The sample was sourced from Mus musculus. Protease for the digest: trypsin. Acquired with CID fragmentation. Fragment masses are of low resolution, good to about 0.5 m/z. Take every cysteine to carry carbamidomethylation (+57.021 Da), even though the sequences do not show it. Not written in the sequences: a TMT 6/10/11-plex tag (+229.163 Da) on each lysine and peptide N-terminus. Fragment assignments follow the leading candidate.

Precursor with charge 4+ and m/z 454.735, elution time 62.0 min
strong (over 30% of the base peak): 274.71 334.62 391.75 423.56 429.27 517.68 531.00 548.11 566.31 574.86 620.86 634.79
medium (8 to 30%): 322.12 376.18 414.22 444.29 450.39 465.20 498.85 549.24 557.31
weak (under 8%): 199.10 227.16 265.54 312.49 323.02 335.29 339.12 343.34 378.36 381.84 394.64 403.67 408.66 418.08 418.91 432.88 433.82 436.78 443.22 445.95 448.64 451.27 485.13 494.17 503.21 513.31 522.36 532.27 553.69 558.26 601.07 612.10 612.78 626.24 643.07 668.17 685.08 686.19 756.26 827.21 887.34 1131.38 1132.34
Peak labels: 322.12 [y2 +FR], 548.11 [y4 +PE], 274.71 [y4(2+)], 685.08 [y5 +H], 756.26 [y6 +A], 887.34 [y7 +M], 444.29 [y7(2+)], 517.68 [y8(2+) +F], 574.86 [y9(2+) +N], 643.07 [y10(2+) +H], 429.27 [y10(3+)], 418.08 [b2 +TS], 334.62 [b4(2+) +IH], 391.75 [b5(2+) +N], 465.20 [b6(2+) +F], 566.31 [b8(2+) +MA], 634.79 [b9(2+) +H], 423.56 [b9(3+)], 498.85 [b11(3+) +PE], 557.31 [b8-H2O(2+)], 503.21 [a3], 531.00 [b7(2+) or b3], 450.39 [parent-H2O(4+)], 418.91 [b2 isotope], 549.24 [y4 isotope]
Putative IDs:
  TSIHNFMAHPEFR 99%
Modifications: only the fixed ones
Molecular formula: C79[13C]4H123N22[15N]O21S
Monoisotopic mass: 1814.9089 Da
Intensity explained: 79%
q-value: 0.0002
Protein's organism: Mus musculus
Observed mass: 1814.911 Da
Residues the ladder does not order: T1-S2, P10-E11, F12-R13